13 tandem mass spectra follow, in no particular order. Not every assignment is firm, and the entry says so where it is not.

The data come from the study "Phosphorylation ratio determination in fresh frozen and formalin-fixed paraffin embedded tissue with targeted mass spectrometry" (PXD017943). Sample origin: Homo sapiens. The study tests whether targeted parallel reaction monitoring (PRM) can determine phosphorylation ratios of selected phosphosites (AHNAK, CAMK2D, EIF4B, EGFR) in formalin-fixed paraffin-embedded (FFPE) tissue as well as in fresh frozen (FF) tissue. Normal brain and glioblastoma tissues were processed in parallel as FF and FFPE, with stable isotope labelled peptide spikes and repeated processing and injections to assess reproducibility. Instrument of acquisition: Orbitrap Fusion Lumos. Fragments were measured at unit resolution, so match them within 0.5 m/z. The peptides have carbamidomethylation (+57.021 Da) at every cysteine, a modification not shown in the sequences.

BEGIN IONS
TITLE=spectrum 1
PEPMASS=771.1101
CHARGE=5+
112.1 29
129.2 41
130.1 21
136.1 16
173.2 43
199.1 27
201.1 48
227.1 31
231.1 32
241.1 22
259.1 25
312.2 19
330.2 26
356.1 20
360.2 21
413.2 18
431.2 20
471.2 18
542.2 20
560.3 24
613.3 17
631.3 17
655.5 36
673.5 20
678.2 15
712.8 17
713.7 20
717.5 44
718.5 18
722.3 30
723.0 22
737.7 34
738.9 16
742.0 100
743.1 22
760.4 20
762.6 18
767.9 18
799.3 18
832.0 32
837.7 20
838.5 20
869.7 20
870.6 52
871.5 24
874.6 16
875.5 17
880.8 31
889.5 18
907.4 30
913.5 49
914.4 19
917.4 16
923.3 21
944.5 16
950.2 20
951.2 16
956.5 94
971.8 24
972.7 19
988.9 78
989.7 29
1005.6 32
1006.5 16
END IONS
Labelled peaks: no ion series assigned
Peptide matches: unidentified

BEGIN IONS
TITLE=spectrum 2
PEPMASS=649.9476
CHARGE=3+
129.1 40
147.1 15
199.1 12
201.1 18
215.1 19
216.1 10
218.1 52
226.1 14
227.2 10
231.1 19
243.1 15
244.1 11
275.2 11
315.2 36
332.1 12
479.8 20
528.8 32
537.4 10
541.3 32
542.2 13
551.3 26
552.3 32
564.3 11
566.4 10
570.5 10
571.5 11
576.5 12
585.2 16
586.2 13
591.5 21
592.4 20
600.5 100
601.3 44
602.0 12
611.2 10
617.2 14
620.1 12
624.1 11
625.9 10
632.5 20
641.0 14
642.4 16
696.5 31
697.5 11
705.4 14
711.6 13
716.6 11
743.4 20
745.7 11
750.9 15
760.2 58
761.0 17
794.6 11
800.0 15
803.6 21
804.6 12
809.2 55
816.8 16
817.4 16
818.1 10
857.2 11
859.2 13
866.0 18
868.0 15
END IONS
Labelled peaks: {"y1 +K": 147.1, "y3 +PA": 315.2, "y5 +PE": 541.3, "y6 +T": 642.4, "y7 +T": 743.4, "y11^2": 620.1, "y15^2": 809.2, "b3 +GCN": 332.1, "y1-H2O": 129.1, "y2-NH3": 201.1, "y2 or b2": 218.1, "y14^2 or y15-H3PO4^2": 760.2, "b16^2 or y16^2": 866.0, "y5 13C": 542.2}
Peptide matches:
1) GCNPSGHTQS[Phospho]VTTPEPAK	70%
2) GCNPSGHT[Phospho]QSVTTPEPAK	25%
Too few site-determining ions to place the modification firmly.

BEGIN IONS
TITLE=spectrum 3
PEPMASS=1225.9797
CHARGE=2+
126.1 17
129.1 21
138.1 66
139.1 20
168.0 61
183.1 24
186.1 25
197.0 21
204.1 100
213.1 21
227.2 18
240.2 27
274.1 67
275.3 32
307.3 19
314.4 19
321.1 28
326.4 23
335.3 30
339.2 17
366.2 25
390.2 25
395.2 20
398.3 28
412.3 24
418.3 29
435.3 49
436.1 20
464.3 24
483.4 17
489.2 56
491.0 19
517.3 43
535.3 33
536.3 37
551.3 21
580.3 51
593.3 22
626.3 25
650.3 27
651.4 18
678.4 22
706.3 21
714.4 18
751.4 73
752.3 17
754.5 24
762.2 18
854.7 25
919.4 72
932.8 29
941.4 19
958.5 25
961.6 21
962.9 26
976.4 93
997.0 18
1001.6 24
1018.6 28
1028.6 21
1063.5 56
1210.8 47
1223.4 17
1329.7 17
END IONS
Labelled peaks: {"y4": 435.3, "y5 +T": 536.3, "y6 +N": 650.3, "y7 +T": 751.4, "y9 +PA": 919.4, "y10 +G": 976.4, "y11 +S": 1063.5, "y1-H2O": 129.1, "y4-NH3": 418.3, "y20-H3PO4^2": 997.0, "b2-H2O": 183.1, "b6-H3PO4": 626.3, "b6-H2O": 706.3, "b11-H2O": 1223.4, "y7 13C": 752.3}
Peptide matches:
1) EACS[Phospho]PVSEGDEFSGPATNTCGAK	90%
2) EACSPVS[Phospho]EGDEFSGPATNTCGAK	5%
Too few site-determining ions to place the modification firmly.

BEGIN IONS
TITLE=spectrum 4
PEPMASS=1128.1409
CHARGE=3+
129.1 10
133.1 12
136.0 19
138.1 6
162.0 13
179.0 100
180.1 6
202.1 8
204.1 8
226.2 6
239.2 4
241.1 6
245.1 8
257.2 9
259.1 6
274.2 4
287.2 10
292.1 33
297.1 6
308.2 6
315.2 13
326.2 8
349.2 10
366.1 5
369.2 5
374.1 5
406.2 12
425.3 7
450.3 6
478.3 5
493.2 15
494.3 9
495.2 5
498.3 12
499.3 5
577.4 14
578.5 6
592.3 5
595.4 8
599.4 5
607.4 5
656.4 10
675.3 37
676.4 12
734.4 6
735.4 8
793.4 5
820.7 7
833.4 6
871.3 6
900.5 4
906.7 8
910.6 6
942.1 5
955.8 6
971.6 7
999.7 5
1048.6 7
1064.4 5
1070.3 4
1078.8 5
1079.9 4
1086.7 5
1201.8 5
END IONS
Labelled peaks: {"y1 +C": 179.0, "y2 +L": 292.1, "y3 +G": 349.2, "y4 +G": 406.2, "y5 +S": 493.2, "b2 +KK": 257.2, "b2^2": 129.1, "b5 +S[Phospho]PA": 592.3, "b20^2": 1048.6, "y1-NH3": 162.0, "y2-H2O": 274.2, "b2-H2O": 239.2, "b3-H3PO4": 326.2, "b6-H3PO4": 675.3, "b9-H3PO4": 971.6, "b14-H3PO4^2": 734.4, "b16-H3PO4^2": 820.7, "b18-H3PO4^2": 906.7, "b19-H3PO4^2": 942.1, "b20-H3PO4^2": 999.7, "y6 or b12-H3PO4^2": 656.4, "immonium Y": 136.0, "b6-H3PO4 13C": 676.4}
Peptide matches:
1) KKS[Phospho]PAT[Phospho]PQAKPDGVTATAADEEEDEYSGGLC	90%
2) KKS[Phospho]PATPQAKPDGVTAT[Phospho]AADEEEDEYSGGLC	5%
Too few site-determining ions to place the modification firmly.

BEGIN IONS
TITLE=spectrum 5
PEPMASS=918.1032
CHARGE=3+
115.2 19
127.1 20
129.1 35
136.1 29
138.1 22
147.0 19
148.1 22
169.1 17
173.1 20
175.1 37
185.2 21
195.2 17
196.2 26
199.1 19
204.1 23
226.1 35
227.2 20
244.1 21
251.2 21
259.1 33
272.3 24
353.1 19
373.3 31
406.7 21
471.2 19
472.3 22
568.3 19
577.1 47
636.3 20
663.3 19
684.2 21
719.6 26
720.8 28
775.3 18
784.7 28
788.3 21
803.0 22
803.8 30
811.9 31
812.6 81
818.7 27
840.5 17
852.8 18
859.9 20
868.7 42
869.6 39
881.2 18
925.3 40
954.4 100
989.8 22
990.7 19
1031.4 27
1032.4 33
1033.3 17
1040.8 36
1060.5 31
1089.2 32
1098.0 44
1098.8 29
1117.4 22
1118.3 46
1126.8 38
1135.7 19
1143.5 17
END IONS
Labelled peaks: {"y4": 472.3, "y7 +PSR": 812.6, "y11^2": 577.1, "y13^2 +TL": 684.2, "y14^2 +A": 719.6, "y16^2 +GQ": 811.9, "y17^2 +L": 868.7, "y18^2 +L": 925.3, "y19^2 +E": 989.8, "y21^2 +DT": 1098.0, "b7": 775.3, "y11-NH3": 1135.7, "b10-H3PO4": 1032.4, "b16-H2O^2": 840.5, "a2": 147.0, "y1 or b2": 175.1, "b3-H3PO4 or y2-H2O": 244.1, "b10-H3PO4 13C": 1033.3}
Peptide matches:
1) SSS[Phospho]CGDTELLGQATLPVGSPSRPLSR	35%
2) SS[Phospho]SCGDTELLGQATLPVGSPSRPLSR	35%
3) S[Phospho]SSCGDTELLGQATLPVGSPSRPLSR	25%
Too few site-determining ions to place the modification firmly.

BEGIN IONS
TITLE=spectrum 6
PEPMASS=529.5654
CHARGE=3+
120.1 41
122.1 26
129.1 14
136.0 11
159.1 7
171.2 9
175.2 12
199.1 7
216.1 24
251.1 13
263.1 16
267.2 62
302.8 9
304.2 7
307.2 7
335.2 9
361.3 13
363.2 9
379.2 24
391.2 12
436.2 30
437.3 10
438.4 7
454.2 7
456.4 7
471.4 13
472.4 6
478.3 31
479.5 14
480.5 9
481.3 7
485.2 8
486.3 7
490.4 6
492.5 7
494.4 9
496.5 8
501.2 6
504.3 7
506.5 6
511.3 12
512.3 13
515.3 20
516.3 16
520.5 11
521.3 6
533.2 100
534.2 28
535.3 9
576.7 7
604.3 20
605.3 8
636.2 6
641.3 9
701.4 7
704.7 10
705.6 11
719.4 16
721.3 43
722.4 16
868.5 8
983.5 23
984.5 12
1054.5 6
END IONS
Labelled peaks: {"y1 +R": 175.2, "y2 +C": 335.2, "y3 +T": 436.2, "y4 +P": 533.2, "y4^2": 267.2, "y5 +A": 604.3, "y5^2": 302.8, "y6 +D": 719.4, "b2 +LH": 251.1, "b3 +Q": 379.2, "b4 +V": 478.3, "b5 +Y[Phospho]": 721.3, "b5^2": 361.3, "b6 +F": 868.5, "b7 +D": 983.5, "b8 +A": 1054.5, "b9^2 +P": 576.7, "y4-H2O": 515.3, "y6-H2O": 701.4, "immonium F": 120.1, "y3 13C": 437.3, "y4 13C": 534.2, "y5 13C": 605.3, "b5 13C": 722.4, "b7 13C": 984.5}
Peptide matches:
1) LHQVY[Phospho]FDAPTCR	99%

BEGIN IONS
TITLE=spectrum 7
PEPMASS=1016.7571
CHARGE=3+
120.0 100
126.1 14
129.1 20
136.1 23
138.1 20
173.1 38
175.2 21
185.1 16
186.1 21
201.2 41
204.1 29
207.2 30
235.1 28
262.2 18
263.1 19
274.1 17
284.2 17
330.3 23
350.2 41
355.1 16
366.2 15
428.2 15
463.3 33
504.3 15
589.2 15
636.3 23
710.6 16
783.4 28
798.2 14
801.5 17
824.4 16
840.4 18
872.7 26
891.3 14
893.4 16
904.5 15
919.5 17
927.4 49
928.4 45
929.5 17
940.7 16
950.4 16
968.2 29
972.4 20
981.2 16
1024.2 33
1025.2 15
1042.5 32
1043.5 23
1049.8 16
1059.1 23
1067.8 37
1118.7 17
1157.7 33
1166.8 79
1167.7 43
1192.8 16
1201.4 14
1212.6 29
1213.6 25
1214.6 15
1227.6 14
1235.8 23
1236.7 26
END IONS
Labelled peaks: {"y1 +R": 175.2, "y2 +S": 262.2, "y5 +CTI": 636.3, "y6 +F": 783.4, "y7 +G": 840.4, "y8 +S": 927.4, "y9 +D": 1042.5, "y11 +GL": 1212.6, "y16^2": 872.7, "y19^2 +STD": 1024.2, "y20^2 +S": 1067.8, "y22^2 +PT": 1166.8, "y26^3": 950.4, "b2 +LS": 201.2, "b4 +FD": 463.3, "b3-H2O": 330.3, "a2": 173.1, "y22-H2O^2 or b23-H3PO4^2": 1157.7, "immonium F": 120.0, "immonium Y": 136.1, "y9 13C": 1043.5, "y11 13C": 1213.6}
Peptide matches:
1) LSFDSS[Phospho]PTSSTDGHSSYGLDSGFCTISR	75%
2) LSFDS[Phospho]SPTSSTDGHSSYGLDSGFCTISR	10%
Too few site-determining ions to place the modification firmly.

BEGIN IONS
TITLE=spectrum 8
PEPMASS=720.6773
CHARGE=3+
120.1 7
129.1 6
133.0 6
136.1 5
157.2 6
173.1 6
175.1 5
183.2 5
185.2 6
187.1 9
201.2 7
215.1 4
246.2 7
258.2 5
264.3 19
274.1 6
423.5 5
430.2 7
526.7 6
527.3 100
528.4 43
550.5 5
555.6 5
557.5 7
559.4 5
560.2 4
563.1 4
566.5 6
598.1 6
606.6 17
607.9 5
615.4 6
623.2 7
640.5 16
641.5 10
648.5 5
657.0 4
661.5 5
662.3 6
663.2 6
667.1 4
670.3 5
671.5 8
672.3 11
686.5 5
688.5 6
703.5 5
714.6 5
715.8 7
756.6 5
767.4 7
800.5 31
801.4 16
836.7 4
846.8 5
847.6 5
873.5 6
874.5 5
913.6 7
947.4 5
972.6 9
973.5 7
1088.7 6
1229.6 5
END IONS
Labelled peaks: {"y1 +R": 175.1, "y2 +A": 246.2, "y4 +SP": 430.2, "y5 +P": 527.3, "y5^2": 264.3, "y6 +I": 640.5, "y7 +C": 800.5, "y8 +L": 913.6, "b2 +VD": 215.1, "b6": 703.5, "b8 +GL": 873.5, "b9 +V": 972.6, "y1-H2O": 157.2, "b7-H3PO4": 662.3, "a2": 187.1, "b13-H2O^2 or b13-NH3^2": 672.3, "y5 13C": 528.4, "y7 13C": 801.4}
Peptide matches:
1) VDS[Phospho]PSHGLVTSSLCIPSPAR	65%
2) VDSPS[Phospho]HGLVTSSLCIPSPAR	20%
Too few site-determining ions to place the modification firmly.

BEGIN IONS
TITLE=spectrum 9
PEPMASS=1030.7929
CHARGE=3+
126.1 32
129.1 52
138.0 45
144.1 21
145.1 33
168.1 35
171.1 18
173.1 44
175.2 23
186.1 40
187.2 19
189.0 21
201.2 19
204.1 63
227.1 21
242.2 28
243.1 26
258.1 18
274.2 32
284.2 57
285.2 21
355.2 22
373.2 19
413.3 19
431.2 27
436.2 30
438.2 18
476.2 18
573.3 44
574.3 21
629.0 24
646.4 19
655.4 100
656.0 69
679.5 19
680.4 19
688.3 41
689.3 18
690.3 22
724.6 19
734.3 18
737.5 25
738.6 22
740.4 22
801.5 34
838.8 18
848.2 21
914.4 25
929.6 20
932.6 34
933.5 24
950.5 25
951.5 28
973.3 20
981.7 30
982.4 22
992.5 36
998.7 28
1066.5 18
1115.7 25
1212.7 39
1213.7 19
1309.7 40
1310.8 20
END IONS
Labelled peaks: {"y3 +CEK": 436.2, "y4 +H": 573.3, "y5 +D": 688.3, "y6 +I": 801.5, "y7 +I": 914.4, "y9 +SN": 1115.7, "y10 +P": 1212.7, "y11 +P": 1309.7, "y11^2": 655.4, "b2 +ST": 189.0, "b4 +LE": 431.2, "b9": 929.6, "y1-H2O": 129.1, "y2-H2O": 258.1, "b2-H2O": 171.1, "b3-H2O": 284.2, "b4-H2O": 413.3, "a3": 274.2, "y4 13C": 574.3, "y5 13C": 689.3, "y10 13C": 1213.7, "y11 13C": 1310.8}
Peptide matches:
1) STLESEKPGSPEAAETS[Phospho]PPSNIIDHCEK	75%
2) STLESEKPGS[Phospho]PEAAETSPPSNIIDHCEK	5%
3) STLESEKPGSPEAAET[Phospho]SPPSNIIDHCEK	5%
Too few site-determining ions to place the modification firmly.

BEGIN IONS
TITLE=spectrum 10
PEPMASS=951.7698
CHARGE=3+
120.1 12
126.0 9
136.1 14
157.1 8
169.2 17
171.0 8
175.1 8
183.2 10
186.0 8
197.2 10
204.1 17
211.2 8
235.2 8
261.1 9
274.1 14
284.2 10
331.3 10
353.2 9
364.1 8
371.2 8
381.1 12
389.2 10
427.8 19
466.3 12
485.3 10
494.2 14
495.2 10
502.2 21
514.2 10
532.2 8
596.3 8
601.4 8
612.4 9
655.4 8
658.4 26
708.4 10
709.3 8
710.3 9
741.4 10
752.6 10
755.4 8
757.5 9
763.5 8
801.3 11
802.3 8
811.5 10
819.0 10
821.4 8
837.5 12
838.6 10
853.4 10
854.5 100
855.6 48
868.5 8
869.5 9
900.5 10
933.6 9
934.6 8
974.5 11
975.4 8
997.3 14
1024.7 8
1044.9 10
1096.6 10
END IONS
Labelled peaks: no ion series assigned
Peptide matches: unknown

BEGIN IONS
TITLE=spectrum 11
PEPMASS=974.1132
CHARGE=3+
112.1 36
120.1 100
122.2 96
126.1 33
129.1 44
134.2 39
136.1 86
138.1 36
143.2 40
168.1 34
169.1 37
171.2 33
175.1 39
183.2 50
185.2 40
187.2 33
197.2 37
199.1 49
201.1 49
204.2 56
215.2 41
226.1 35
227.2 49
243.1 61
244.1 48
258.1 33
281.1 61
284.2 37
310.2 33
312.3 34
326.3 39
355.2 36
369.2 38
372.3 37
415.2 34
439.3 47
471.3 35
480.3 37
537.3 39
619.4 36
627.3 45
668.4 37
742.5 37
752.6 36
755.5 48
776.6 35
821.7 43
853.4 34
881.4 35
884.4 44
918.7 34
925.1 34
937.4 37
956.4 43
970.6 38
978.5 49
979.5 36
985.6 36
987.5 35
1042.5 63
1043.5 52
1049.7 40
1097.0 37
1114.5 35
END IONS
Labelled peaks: no ion series assigned
Peptide matches: unassigned

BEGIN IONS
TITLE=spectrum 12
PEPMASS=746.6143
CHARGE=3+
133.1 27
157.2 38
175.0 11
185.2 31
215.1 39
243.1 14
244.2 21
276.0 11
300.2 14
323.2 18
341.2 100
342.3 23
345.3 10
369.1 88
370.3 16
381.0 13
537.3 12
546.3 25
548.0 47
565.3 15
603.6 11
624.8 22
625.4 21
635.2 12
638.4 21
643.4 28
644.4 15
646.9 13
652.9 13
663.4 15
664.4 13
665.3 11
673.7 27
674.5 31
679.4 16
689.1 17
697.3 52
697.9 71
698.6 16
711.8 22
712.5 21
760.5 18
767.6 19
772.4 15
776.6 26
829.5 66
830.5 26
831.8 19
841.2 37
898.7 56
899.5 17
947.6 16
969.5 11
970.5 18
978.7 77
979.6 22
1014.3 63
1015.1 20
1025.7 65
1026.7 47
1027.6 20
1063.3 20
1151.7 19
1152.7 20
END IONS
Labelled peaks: {"y1 +R": 175.0, "y7": 760.5, "y10^2 +SED": 546.3, "y11^2 +D": 603.6, "y16^2": 947.6, "y18^2 +AC": 1063.3, "b2 +IA": 185.2, "b3 +C": 345.3, "y12-H3PO4^2": 638.4, "y13-H3PO4^2": 711.8, "y14-H3PO4^2": 776.6, "y16-H3PO4^2": 898.7, "y17-H3PO4^2": 978.7, "b9-H2O^2": 565.3, "a2": 157.2, "b8-H2O or y18-H3PO4^2": 1014.3}
Peptide matches:
1) IACDEEFS[Phospho]DSEDEGEGGRR	85%
2) IACDEEFSDS[Phospho]EDEGEGGRR	15%
Too few site-determining ions to place the modification firmly.

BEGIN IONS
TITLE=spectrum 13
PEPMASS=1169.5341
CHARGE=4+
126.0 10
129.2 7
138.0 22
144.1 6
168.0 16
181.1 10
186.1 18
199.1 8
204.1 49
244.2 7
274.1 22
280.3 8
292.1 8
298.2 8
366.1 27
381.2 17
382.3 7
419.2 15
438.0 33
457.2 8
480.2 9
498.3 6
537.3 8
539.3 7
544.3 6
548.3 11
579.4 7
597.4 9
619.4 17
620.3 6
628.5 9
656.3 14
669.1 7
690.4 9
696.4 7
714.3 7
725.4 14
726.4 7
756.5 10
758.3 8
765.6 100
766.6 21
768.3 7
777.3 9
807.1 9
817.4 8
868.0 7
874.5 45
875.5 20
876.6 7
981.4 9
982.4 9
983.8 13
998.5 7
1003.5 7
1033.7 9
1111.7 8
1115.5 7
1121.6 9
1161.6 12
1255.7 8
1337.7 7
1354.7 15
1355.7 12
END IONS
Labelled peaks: no ion series assigned
Peptide matches: unassigned